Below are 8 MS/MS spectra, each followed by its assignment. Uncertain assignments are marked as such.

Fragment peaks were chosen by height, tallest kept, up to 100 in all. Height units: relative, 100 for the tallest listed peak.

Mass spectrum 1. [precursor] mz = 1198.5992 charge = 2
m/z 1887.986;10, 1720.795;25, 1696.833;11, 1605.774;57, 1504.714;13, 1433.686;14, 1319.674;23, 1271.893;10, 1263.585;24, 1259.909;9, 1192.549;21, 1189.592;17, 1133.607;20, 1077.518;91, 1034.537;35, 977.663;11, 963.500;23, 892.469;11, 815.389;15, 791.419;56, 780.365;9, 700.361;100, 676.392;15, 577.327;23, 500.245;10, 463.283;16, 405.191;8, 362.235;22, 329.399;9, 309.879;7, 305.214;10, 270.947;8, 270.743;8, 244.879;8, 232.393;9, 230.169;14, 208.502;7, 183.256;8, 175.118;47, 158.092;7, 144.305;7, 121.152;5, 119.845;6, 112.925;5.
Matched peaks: y1 +R (175.12) | y4 +N[-17.0265]ID (500.25) | y6 +IS (700.36) | y7 +D (815.39) | y9 +VY (1077.52) | y10 +D (1192.55) | y11 +A (1263.59) | y13 +AV (1433.69) | y14 +A (1504.71) | y15 +T (1605.77) | y16 +D (1720.80) | b1 +[+304.2071]-G (362.24) | b2 +T (463.28) | b4 +GG (577.33) | b5 +V (676.39) | b6 +D (791.42) | b7 +T (892.47) | b8 +A (963.50) | b9 +A (1034.54) | b10 +V (1133.61) | b12 +AD (1319.67) | b15 +VYD (1696.83) | y1-NH3 (158.09) | parent-H2O 2+ (1189.59) | cleaved tag (305.21)
What it could be:
1. [+304.2071]-GTGGVDTAAVADVYDISN[-17.0265]IDR | 70%

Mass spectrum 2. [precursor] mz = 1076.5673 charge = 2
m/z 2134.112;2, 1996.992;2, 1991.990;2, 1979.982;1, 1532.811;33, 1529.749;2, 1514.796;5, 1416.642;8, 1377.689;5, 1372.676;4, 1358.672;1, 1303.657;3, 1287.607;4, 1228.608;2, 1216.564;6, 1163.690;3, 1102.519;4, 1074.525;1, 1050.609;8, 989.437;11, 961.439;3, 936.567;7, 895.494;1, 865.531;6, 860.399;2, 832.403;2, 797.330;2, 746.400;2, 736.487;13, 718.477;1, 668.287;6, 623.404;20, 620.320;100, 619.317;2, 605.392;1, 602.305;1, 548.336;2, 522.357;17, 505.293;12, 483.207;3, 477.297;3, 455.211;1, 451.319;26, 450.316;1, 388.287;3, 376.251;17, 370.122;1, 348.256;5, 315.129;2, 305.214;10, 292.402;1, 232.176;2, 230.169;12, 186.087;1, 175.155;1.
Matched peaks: y1 +K[+304.2071] (451.32) | y2 +A (522.36) | y3 +T (623.40) | y4 +L (736.49) | y5 +E (865.53) | y6 +A (936.57) | y7 +N (1050.61) | y8 +I (1163.69) | y11 +E[-18.0106]EE (1532.81) | b1 +[+304.2071]-A (376.25) | b2 +E (505.29) | b3 +D (620.32) | b5 +E[-18.0106]E (860.40) | b6 +E (989.44) | b7 +I (1102.52) | b8 +N (1216.56) | b9 +A (1287.61) | b10 +E (1416.64) | y3-H2O (605.39) | y4-H2O (718.48) | y11-H2O (1514.80) | b3-H2O (602.31) | a1 (348.26) | a2 (477.30) | a5 (832.40) | a6 (961.44) | a7 (1074.53) | internal NA (186.09) | internal NAE (315.13) | internal E[-18.0106]EE (370.12) | internal E[-18.0106]EEI (483.21) | cleaved tag (305.21)
What it could be:
1. [+304.2071]-AEDE[-18.0106]EEINAELTAK[+304.2071] | 40%
2. [+304.2071]-AEDEE[-18.0106]EINAELTAK[+304.2071] | 40%
3. [+304.2071]-AEDEEE[-18.0106]INAELTAK[+304.2071] | 5%
The doubt is over which residue is modified.

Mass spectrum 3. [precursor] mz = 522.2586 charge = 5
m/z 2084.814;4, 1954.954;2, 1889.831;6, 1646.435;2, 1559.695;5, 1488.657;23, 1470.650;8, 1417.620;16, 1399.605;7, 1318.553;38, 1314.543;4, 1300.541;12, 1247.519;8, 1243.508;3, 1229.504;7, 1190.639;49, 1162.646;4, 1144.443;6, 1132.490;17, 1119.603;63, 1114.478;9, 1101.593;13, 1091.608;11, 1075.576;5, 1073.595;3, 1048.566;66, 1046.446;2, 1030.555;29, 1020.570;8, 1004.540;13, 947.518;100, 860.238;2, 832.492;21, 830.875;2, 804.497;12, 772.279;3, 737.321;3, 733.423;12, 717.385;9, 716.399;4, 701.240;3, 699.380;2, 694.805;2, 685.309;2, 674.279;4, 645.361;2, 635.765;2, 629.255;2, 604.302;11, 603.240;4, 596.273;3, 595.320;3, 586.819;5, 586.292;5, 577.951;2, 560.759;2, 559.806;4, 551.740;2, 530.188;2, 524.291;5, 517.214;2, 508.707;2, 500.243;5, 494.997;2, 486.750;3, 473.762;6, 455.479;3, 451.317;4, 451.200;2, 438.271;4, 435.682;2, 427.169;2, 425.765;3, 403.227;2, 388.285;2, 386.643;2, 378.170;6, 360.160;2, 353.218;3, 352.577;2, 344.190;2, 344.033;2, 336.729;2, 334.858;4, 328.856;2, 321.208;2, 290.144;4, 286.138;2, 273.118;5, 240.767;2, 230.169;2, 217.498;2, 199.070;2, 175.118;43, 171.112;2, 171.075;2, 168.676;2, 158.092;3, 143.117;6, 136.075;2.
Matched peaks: y1 +R (175.12) | y2 +D (290.14) | y3 +I (403.23) | y5 +SN (604.30) | y6 +I (717.39) | y7 2+ +D[+37.9469] (435.68) | y8 2+ +Y (517.21) | y9 +V (1132.49) | y10 +D (1247.52) | y11 +A (1318.55) | y12 +V (1417.62) | y13 +A (1488.66) | y14 +A (1559.70) | y15 2+ +T (830.88) | b5 (733.42) | b6 +V (832.49) | b7 +D (947.52) | b8 +T (1048.57) | b9 +A (1119.60) | b10 +A (1190.64) | b11 2+ +V (645.36) | y1-NH3 (158.09) | y2-NH3 (273.12) | y4-NH3 (500.24) | y5-H2O (586.29) | y6-H2O (699.38) | y7-NH3 2+ (427.17) | y8-NH3 2+ (508.71) | y9-H2O (1114.48) | y10-H2O (1229.50) | y11-H2O (1300.54) | y12-H2O (1399.61) | y13-H2O (1470.65) | b5-NH3 (716.40) | b8-H2O (1030.56) | b9-H2O (1101.59) | b10-H2O 2+ (586.82) | a6 (804.50) | a8 (1020.57) | a9 (1091.61) | a10 (1162.65) | internal AV-CO (143.12) | internal AV (171.11) | internal VAD (286.14) | imm Y (136.08)
What it could be:
1. [+304.2071]-RGTGGVDTAAVADVYDISNIDR and a calcium ion in place of two protons (+37.947 Da), position not fixed by the fragments | 90%

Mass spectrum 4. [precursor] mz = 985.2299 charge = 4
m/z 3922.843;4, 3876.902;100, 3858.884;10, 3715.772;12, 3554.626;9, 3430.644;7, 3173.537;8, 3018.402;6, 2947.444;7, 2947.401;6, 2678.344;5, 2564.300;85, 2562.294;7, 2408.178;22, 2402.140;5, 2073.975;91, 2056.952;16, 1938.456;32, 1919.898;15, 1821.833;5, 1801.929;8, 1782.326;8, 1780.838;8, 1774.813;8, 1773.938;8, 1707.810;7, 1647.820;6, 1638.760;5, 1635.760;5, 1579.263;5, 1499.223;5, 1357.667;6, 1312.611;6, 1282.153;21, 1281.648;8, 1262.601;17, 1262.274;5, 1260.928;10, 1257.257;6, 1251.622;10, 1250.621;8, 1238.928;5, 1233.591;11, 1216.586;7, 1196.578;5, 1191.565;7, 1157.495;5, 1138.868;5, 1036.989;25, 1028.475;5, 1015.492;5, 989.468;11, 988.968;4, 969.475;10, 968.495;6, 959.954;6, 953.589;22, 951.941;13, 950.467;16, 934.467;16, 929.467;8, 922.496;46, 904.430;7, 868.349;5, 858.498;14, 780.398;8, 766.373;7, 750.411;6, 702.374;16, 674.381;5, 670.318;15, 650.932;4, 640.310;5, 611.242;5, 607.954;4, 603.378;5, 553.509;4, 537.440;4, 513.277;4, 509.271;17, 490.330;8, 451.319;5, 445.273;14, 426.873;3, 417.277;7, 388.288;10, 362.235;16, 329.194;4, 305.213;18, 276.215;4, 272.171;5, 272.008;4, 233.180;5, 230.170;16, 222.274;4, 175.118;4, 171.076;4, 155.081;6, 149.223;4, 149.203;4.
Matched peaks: y1 +R (175.12) | y2 +P (272.17) | y3 +G (329.19) | y5 +PS (513.28) | y8 +PP[+15.9949]G (780.40) | y10 +P[+15.9949]G (950.47) | y13 +SGR (1250.62) | y19 (1821.83) | y19 3+ (607.95) | y20 2+ +P (959.95) | y20 3+ (640.31) | y22 2+ +PG (1036.99) | y24 +GK[+304.2071] (2562.29) | y24 2+ (1281.65) | b1 +[+304.2071]-G (362.24) | b2 +M[+15.9949] (509.27) | b5 +P[+15.9949]GS (766.37) | y13-NH3 (1233.59) | y22-NH3 2+ (1028.48) | b2-CH4SO (445.27) | b5-CH4SO (702.37) | b8-CH4SO (929.47) | b12-CH4SO (1312.61) | b14-CH4SO (1801.93) | cleaved tag (305.21) | y13 13C (1251.62) | y24 2+ 13C (1282.15)
What it could be:
1. [+304.2071]-GM[+15.9949]P[+15.9949]GSP[+15.9949]GGPGNDGK[+304.2071]PGPP[+15.9949]GSQGESGRP[+15.9949]GPP[+15.9949]GPSGPR | 35%

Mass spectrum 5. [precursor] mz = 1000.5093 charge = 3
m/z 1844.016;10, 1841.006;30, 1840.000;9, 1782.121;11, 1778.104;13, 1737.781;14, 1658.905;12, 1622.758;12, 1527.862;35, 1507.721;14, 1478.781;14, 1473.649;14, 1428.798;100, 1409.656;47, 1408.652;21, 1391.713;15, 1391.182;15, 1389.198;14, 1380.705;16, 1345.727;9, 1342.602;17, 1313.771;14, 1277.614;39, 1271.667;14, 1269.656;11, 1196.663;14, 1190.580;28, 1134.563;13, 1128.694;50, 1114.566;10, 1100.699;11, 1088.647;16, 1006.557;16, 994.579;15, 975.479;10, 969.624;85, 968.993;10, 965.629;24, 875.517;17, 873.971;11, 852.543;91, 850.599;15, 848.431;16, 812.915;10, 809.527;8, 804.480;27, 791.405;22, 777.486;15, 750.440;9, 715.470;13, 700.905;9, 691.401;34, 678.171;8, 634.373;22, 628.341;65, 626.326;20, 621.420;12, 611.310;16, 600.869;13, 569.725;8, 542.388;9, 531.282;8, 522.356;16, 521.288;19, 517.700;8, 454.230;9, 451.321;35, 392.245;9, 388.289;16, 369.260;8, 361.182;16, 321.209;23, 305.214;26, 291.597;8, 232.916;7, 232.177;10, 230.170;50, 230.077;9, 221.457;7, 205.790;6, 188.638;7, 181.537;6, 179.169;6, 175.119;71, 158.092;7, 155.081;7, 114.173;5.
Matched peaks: y1 +R (175.12) | y3 +AD (361.18) | y5 +GI (531.28) | y6 +P (628.34) | y7 +Y (791.41) | b1 2+ +[+304.2071]-K[+304.2071] (369.26) | b2 +D (852.54) | b3 +L (965.63) | b4 +Y (1128.69) | b6 +AN (1313.77) | b7 +N[+0.9840] (1428.80) | b8 +V (1527.86) | b9 +M (1658.91) | y1-NH3 (158.09) | y6-NH3 (611.31) | y12-CH4SO (1190.58) | y13-CH4SO (1277.61) | y14-CH4SO (1408.65) | y15-CH4SO (1507.72) | a4 (1100.70) | internal PGIAD (454.23) | cleaved tag (305.21)
What it could be:
1. [+304.2071]-K[+304.2071]DLYANN[+0.9840]VMSGGTTM[+15.9949]YPGIADR | 65%
2. [+304.2071]-K[+304.2071]DLYANN[+0.9840]VM[+15.9949]SGGTTMYPGIADR | 30%
The doubt is over which residue is modified.

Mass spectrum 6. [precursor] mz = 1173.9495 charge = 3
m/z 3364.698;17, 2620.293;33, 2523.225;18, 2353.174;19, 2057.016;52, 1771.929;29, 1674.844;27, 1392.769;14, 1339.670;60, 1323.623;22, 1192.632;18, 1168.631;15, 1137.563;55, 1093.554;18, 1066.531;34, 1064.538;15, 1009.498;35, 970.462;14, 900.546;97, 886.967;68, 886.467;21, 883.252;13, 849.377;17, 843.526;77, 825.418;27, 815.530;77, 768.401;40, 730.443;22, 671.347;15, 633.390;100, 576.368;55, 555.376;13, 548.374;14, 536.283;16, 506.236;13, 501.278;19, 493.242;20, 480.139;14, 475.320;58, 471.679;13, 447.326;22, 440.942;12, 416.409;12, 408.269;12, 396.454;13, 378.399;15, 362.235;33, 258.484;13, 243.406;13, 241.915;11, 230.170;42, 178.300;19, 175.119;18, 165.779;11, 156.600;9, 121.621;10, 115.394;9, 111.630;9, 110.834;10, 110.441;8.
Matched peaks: y1 +R (175.12) | y5 (501.28) | y7 +P[+15.9949]G (671.35) | y8 +P (768.40) | y9 +G (825.42) | y11 +PS (1009.50) | y12 +G (1066.53) | y13 +A (1137.56) | y15 +GE (1323.62) | y23 (2353.17) | y25 +P[+15.9949]G (2523.23) | y26 +P (2620.29) | b1 +[+304.2071]-G (362.24) | b2 +L (475.32) | b3 +T (576.37) | b4 +G (633.39) | b5 +P (730.44) | b6 +I (843.53) | b7 +G (900.55) | a2 (447.33) | a3 (548.37) | a6 (815.53)
What it could be:
1. [+304.2071]-GLTGPIGPP[+15.9949]GP[+15.9949]AGAP[+15.9949]GDK[+304.2071]GEAGPSGPP[+15.9949]GPTGAR | 55%
2. [+304.2071]-GLTGPIGP[+15.9949]P[+15.9949]GPAGAP[+15.9949]GDK[+304.2071]GEAGPSGPP[+15.9949]GPTGAR | 10%
The doubt is over which residue is modified.

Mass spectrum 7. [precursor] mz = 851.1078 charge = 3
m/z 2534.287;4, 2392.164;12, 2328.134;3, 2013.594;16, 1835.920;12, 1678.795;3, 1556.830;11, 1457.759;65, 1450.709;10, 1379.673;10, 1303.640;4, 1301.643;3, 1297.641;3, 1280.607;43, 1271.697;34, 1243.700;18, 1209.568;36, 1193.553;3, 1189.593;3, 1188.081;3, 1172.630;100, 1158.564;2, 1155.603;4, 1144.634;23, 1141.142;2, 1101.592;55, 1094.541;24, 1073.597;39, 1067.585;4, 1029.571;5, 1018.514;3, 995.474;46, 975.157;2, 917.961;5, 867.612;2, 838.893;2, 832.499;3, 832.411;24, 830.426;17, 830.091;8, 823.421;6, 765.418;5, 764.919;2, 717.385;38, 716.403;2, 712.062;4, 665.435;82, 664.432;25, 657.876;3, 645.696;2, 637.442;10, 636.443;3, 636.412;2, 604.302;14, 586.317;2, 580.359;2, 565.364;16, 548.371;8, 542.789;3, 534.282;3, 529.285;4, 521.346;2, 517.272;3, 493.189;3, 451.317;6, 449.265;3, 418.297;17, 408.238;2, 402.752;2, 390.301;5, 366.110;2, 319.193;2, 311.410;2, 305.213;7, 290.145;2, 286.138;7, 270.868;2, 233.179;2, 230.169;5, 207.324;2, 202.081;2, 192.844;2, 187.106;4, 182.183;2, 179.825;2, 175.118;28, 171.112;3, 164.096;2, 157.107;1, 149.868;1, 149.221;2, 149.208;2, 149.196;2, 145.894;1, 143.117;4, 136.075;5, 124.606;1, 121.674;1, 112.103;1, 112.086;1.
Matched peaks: y1 +R (175.12) | y2 +D (290.15) | y4 +NI (517.27) | y5 +S (604.30) | y6 +I (717.39) | y7 +D (832.41) | y8 +Y (995.47) | y9 +V (1094.54) | y10 +D (1209.57) | y11 +A (1280.61) | y12 +V (1379.67) | y13 +A (1450.71) | b6 (832.50) | b9 +D[-18.0106]TA (1101.59) | b10 +A (1172.63) | b11 +V (1271.70) | b13 +AD (1457.76) | b14 +V (1556.83) | b16 2+ +YD (917.96) | y1-H2O (157.11) | b5-NH3 (716.40) | b6-NH3 2+ (408.24) | b9-NH3 2+ (542.79) | b10-NH3 (1155.60) | a9 (1073.60) | a10 (1144.63) | a11 (1243.70) | internal AV-CO (143.12) | internal AV (171.11) | internal SN (202.08) | internal VAD (286.14) | internal DVYD (493.19) | imm R-NH3 (112.09) | imm Y (136.08) | cleaved tag (305.21)
What it could be:
1. [+304.2071]-RGTGGVD[-18.0106]TAAVADVYDISNIDR | 75%
2. [+304.2071]-RGTGGVDT[-18.0106]AAVADVYDISNIDR | 10%
The doubt is over which residue is modified.

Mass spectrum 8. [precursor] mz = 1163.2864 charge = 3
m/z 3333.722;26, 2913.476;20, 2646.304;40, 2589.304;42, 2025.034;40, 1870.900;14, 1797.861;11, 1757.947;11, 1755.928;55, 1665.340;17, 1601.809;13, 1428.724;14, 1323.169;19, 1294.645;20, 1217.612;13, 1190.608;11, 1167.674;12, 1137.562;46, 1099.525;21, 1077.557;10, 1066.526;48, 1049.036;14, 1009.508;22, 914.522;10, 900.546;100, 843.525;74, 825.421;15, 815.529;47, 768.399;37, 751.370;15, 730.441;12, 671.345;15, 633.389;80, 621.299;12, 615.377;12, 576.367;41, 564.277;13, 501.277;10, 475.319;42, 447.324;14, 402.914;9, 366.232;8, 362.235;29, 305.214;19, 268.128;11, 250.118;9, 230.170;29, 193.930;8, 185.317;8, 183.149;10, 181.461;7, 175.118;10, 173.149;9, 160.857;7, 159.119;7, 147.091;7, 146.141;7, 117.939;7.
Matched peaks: y1 +R (175.12) | y5 (501.28) | y7 +P[+15.9949]G (671.35) | y8 +P (768.40) | y9 +G (825.42) | y11 +PS (1009.51) | y12 +G (1066.53) | y13 +A (1137.56) | y16 +K[+304.2071]GE (1755.93) | y19 +PGD (2025.03) | y26 2+ (1294.65) | y27 2+ +G (1323.17) | b1 +[+304.2071]-G (362.24) | b2 +L (475.32) | b3 +T (576.37) | b4 +G (633.39) | b5 +P (730.44) | b6 +I (843.53) | b7 +G (900.55) | b10 +PP[+15.9949]G (1167.67) | y8-NH3 (751.37) | b4-H2O (615.38) | a2 (447.32) | a6 (815.53) | internal GPP[+15.9949] (268.13) | cleaved tag (305.21)
What it could be:
1. [+304.2071]-GLTGPIGPP[+15.9949]GPAGAPGDK[+304.2071]GEAGPSGPP[+15.9949]GPTGAR | 65%

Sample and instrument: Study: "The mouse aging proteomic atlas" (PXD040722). Material from Mus musculus was analysed. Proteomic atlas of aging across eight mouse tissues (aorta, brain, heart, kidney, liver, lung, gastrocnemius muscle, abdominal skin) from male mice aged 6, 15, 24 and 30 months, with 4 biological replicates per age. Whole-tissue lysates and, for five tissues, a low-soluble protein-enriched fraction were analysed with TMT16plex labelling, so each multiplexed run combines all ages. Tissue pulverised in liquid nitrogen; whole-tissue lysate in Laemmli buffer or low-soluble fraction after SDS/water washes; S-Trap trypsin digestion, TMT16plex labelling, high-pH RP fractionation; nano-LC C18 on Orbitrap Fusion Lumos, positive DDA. Proteolysis: trypsin. Acquisition was done on Orbitrap Fusion Lumos.